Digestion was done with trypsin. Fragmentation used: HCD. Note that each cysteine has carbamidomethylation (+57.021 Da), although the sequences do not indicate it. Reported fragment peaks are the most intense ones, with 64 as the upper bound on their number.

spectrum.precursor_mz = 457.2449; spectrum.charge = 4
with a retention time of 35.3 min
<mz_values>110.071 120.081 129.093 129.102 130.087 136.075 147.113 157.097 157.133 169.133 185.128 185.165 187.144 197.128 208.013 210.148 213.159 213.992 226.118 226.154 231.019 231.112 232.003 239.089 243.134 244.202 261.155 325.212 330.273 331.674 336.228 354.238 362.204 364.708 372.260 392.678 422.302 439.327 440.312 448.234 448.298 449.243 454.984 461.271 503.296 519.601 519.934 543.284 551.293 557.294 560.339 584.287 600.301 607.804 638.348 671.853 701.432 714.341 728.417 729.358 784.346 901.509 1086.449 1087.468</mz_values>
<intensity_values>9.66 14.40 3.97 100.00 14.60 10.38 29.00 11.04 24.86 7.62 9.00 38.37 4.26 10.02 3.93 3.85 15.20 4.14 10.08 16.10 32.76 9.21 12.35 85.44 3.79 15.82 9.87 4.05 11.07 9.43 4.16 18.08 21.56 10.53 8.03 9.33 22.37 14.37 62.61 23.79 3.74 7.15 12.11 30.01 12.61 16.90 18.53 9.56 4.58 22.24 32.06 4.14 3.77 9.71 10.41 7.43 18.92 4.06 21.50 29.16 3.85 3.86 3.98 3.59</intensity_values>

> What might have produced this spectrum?
GVIVDKDFSHPQMPKK
Probability: 0.99

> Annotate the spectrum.
110.071 [Imm-H] | 120.081 [Imm-F] | 129.102 [a(2)] | 130.087 [y(1)-NH3] | 147.113 [y(1)] | 157.097 [b(2)] | 364.708 [y(6)^2] | 372.260 [y(3)] | 448.234 [y(11)^3] | 503.296 [y(4)] | 519.601 [y(13)^3] | 519.934 [y(13)^3 isotope] | 557.294 [y(14)^3] | 607.804 [y(10)^2] | 671.853 [y(11)^2] | 728.417 [y(6)] | 729.358 [y(12)^2]

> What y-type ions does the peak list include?
y1, y3, y4, y6, y10, y11, y12, y13 and y14.

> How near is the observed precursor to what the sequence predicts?
The error is -2.8 ppm, given a calculated m/z of 457.2462.

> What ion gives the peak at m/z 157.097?
For m/z 157.097, the assignment is b(2): the first 2 residues (GV), charge 1+.

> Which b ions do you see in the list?
b2.